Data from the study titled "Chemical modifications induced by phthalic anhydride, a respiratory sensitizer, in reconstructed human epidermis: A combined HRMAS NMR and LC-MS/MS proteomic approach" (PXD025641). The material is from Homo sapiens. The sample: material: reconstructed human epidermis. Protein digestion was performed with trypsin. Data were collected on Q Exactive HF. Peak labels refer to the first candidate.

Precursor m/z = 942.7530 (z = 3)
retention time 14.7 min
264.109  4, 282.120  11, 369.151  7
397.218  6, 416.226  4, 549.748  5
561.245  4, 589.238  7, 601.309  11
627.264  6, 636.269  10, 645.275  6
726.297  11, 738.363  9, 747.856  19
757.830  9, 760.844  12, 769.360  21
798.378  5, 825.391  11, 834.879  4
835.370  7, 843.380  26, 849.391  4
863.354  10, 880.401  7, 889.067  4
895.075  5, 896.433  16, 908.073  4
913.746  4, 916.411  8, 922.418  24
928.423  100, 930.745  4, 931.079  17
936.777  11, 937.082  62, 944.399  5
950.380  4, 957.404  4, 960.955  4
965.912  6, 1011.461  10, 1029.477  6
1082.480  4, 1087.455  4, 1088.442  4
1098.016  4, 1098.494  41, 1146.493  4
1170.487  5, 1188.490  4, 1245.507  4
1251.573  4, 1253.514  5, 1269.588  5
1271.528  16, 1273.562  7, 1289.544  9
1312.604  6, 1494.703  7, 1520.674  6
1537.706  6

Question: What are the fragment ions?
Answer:
937.082 p-NH3^3
1098.494 y11
769.360 y15^2
1271.528 b12-H2O
896.433 y9
760.844 y15-NH3^2
282.120 b3
726.297 b7
825.391 y8
601.309 y6
1011.461 y10
636.269 b12-H2O^2
863.354 b8
1289.544 b12
738.363 y7
757.830 b14^2
589.238 b6
369.151 b4
1537.706 y15
1520.674 y15-NH3
965.912 b18^2
1312.604 y13
645.275 b12^2
549.748 y11^2
1170.487 b11-H2O
1087.455 b10
1188.490 b11
950.380 b9
561.245 a6
913.746 y26^3
416.226 y4
264.109 b3-H2O
957.404 b18-NH3^2

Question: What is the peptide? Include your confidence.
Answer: SGHSGYHHSHTTPQGR[Deamidated]SDASHGQSGPR
Conf.: high, 90%